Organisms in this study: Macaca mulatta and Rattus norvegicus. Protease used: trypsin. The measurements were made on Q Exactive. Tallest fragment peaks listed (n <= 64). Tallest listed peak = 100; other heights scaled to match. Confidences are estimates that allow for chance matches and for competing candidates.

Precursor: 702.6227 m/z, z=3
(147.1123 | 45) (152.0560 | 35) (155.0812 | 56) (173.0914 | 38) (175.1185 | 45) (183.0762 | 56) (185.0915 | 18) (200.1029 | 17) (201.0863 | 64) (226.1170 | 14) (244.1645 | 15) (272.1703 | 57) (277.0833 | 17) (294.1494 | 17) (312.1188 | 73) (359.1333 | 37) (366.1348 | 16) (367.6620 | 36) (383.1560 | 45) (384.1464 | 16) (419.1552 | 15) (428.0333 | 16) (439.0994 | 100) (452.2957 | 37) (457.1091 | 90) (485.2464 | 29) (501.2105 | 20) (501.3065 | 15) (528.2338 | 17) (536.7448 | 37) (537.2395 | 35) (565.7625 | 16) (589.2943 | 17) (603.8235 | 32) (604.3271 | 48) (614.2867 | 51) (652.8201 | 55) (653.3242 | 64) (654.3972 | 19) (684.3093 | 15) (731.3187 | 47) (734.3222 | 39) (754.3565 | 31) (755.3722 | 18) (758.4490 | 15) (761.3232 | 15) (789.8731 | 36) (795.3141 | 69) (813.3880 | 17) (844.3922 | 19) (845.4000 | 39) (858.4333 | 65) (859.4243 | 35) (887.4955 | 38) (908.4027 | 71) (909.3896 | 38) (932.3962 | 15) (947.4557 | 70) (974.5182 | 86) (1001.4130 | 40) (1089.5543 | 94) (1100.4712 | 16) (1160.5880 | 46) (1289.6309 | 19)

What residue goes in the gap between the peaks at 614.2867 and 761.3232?
The distance between the peaks is 147.0365, which fits the residue mass of methionine (M) with oxidation, 147.0354.

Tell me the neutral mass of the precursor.
2104.846 Da; that is (m/z − 1.00728) times 3.

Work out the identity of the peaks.
y1 +K (147.11), y2 +M[Oxidation] (294.15), y4 +NE (537.24), y6 +EE (795.31), y7 +I (908.40), b4 (485.25), b5 +E (614.29), b6 +M[Oxidation] (761.32), b8 +GN (932.40), y6-CH4SO (731.32), b9-H3PO4 (1001.41), b9-H3PO4^2 (501.21), b10-H3PO4 (1100.47)

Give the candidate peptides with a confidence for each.
- NRDVEM[Oxidation]GNS[Phospho]VIEENEM[Oxidation]K (very strong, 99%)

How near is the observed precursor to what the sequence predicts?
Calculation gives m/z 702.6220, hence an error of +1.0 ppm.